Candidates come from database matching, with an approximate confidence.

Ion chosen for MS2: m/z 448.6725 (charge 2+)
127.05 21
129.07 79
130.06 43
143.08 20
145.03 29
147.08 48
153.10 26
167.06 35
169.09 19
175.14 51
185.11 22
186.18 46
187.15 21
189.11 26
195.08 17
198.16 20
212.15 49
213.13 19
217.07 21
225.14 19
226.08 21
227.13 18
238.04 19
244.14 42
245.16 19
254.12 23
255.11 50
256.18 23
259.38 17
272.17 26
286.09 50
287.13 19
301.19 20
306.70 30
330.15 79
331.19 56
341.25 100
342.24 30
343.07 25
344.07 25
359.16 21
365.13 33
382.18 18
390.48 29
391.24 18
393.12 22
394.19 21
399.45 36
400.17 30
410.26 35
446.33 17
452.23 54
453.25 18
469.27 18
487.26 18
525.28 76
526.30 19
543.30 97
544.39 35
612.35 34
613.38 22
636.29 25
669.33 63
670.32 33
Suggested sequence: GS[Phospho]EDSPPK (high); alternatively GSEDS[Phospho]PPK (very low)
The peaks do not settle the modification site.
Monoisotopic mass: 895.3324 Da | Precursor error: -2.2 ppm | Explained intensity: 26% | Protein: Phosphatidylserine synthase 1 (Ptdss1, Q99LH2) | Protein positions: 438-445 | Order not shown by the fragments: G1-S2
Peak annotations for the leading candidate: b2-H3PO4 (127.05), y1-H2O (129.07), y1 (147.08), b2 (225.14), y2-H2O (226.08), y2 (244.14), y5++ (272.17), y3 (341.25), prec-H3PO4++ (399.45), b4 (469.27), y5 (543.30), y5 M+1 (544.39)

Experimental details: Taxon: Mus musculus. Spectra were acquired on Orbitrap Fusion Lumos. Expect fragment mass errors of up to 0.5 m/z.